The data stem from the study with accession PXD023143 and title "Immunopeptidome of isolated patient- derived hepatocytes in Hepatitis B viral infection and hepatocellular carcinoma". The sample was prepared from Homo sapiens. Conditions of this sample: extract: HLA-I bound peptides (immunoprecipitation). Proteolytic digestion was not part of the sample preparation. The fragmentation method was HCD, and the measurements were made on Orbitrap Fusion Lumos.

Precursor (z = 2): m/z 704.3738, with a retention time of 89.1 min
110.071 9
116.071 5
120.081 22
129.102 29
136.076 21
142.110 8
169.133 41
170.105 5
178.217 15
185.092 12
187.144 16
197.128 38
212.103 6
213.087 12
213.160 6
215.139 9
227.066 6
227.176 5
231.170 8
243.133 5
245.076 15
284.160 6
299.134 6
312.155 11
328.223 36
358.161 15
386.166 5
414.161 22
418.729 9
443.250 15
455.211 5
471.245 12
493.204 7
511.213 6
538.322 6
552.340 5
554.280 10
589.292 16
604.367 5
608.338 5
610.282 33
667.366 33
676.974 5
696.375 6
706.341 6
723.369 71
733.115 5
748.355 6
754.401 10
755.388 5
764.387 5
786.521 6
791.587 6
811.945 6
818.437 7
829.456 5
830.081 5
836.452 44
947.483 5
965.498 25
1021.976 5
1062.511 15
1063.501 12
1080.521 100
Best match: DPNSPVLLEDPVL
Confidence in the match: 98%
Molecular formula: C63H102N14O22 | Theoretical neutral mass: 1406.7293 Da | Mass error: +2.7 ppm | Intensity explained: 74% | Bonds covered: 9 of 12 | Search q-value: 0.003
Identified fragments: 169.133 int PV-CO, 185.092 a2, 197.128 int PV, 212.103 int PN, 213.087 b2, 213.160 y2-H2O, 215.139 int LE-CO, 227.066 int ED-H2O, 227.176 int LL, 231.170 y2, 243.133 int LE, 245.076 int ED, 284.160 int SPV, 299.134 a3, 312.155 int DPV, 328.223 y3, 358.161 int LED, 386.166 a4, 414.161 b4, 443.250 y4, 455.211 int LEDP, 471.245 int LLED, 493.204 b5-H2O, 511.213 b5, 552.340 int PVLLE, 554.280 y5-H2O, 608.338 int PNSPVL, 610.282 b6, 667.366 y6-H2O, 706.341 b7-NH3, 723.369 b7, 818.437 b8-H2O, 836.452 b8, 947.483 b9-H2O, 965.498 b9, 1062.511 b10-H2O, 1063.501 b10-NH3, 1080.521 b10